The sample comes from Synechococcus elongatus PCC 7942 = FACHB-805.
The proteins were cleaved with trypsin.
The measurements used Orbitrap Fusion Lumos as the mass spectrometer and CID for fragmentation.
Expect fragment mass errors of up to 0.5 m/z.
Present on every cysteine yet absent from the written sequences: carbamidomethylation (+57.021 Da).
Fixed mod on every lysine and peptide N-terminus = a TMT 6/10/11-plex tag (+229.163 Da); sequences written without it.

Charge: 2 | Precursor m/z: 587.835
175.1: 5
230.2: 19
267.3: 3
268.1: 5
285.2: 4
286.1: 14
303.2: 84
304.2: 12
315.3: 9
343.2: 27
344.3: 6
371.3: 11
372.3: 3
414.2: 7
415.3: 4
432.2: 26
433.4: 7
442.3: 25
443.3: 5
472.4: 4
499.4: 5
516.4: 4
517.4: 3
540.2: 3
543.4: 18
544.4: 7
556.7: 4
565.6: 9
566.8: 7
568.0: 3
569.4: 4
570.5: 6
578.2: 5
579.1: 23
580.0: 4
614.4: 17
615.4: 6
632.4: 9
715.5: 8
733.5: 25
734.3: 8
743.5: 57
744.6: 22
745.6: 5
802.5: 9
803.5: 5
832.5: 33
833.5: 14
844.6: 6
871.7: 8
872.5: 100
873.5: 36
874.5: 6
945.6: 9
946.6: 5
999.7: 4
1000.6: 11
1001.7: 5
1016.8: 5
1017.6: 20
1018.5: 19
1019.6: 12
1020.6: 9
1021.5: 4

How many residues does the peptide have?
8 residues in total.

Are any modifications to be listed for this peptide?
No.

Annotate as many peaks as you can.
872.5 b6; 303.2 y2; 743.5 b5; 873.5 b6 iso1; 832.5 y7; 343.2 b1; 432.2 y3; 442.3 b2; 733.5 y6; 579.1 parent-H2O²⁺; 744.6 b5 iso1; 543.4 b3; 614.4 b4; 833.5 y7 iso1; 286.1 y2-NH3; 1000.6 b7; 315.3 a1; 632.4 y5; 734.3 y6 iso1; 433.4 y3 iso1; 544.4 b3 iso1; 615.4 b4 iso1; 1001.7 b7 iso1; 175.1 y1; 443.3 b2 iso1; 285.2 y2-H2O

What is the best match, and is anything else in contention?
{"LVTAEEQR": "secure"}

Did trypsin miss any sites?
None were missed.

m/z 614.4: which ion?
At m/z 614.4 the ion is b4, which denotes the first 4 residues (LVTA), charge 1+.

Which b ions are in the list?
b1, b2, b3, b4, b5, b6 and b7.

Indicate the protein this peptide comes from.
Uncharacterized protein (Synpcc7942_1078, Q31PB1), residues 277 to 284; number of other genes with the same peptide: 1.